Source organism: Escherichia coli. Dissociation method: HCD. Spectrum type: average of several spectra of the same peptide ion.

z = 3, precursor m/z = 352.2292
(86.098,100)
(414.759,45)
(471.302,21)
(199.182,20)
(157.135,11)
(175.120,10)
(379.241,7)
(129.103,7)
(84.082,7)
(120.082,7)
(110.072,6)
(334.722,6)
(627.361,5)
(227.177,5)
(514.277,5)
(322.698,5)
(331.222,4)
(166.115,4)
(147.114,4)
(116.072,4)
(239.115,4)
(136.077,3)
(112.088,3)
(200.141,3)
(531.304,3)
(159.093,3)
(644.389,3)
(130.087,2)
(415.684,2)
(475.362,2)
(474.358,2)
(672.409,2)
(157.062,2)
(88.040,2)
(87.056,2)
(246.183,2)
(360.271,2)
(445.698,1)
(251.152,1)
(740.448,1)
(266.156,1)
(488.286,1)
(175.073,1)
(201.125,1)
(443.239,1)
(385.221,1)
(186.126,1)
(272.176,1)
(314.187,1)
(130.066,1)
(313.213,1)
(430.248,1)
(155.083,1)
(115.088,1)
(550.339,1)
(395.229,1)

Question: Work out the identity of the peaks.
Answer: 175.120 (y1); 331.222 (y2); 166.115 (y2++); 531.304 (y4); 266.156 (y4++); 644.389 (y5); 322.698 (y5++); 379.241 (y6++); 414.759 (y7++); 471.302 (y8++); 227.177 (b2); 313.213 (y2-H2O); 443.239 (y3-NH3); 514.277 (y4-NH3); 627.361 (y5-NH3); 740.448 (y6-NH3); 199.182 (a2); 86.098 (immonium L/I); 112.088 (immonium R-NH3)

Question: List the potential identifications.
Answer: LLALLAERR - 99%

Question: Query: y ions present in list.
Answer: y1, y2, y4, y5, y6, y7 and y8.

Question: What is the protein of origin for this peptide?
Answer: Bifunctional chorismate mutase/prephenate dehydratase (pheA, P0A9J8), residues 21 to 29.

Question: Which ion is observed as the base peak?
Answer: The signal at m/z 86.098 corresponds to immonium L/I, namely the immonium ion of leucine or isoleucine.

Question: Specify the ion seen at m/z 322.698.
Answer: The peak at m/z 322.698 comes from y5++, that is, the last 5 residues (LAERR), charge 2+.